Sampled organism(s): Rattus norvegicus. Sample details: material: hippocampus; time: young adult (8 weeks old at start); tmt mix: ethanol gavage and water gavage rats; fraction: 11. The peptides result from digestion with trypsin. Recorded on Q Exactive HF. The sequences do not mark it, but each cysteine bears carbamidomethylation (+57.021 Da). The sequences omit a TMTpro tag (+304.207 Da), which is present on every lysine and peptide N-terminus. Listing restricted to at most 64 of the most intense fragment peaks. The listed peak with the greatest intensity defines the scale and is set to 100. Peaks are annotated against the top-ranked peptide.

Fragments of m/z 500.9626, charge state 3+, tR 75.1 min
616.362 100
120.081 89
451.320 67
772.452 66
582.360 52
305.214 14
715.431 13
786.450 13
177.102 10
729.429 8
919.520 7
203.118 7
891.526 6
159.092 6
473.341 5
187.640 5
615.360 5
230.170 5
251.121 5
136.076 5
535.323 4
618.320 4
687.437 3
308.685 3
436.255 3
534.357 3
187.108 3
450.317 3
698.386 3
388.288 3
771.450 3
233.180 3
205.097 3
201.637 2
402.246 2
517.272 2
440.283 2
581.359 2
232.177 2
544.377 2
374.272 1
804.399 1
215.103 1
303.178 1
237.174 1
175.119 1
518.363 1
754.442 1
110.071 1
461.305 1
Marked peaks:
- y1 +K, 451.320
- y2 +M, 582.360
- y3 +F, 729.429
- y4 +G, 786.450
- b3 +PVD, 616.362
- b4 +V, 715.431
- b5 +G, 772.452
- b6 +F, 919.520
- b5-H2O, 754.442
- a1, 374.272
- a2, 473.341
- a4, 687.437
- a6, 891.526
- int(GF-CO), 177.102
- int(VD-CO), 187.108
- int(GF), 205.097
- int(VD), 215.103
- imm(F), 120.081
- whole tag, 305.214
Suggested sequence: PVDVGFMK (near certain)
Modifications: only the fixed ones | Formula: C57[13C]14H115N11[15N]4O17S | Share of listed intensity explained: 84% | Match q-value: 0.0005 | Measured neutral mass: 1499.866 Da | Order not shown by the fragments: P1-D3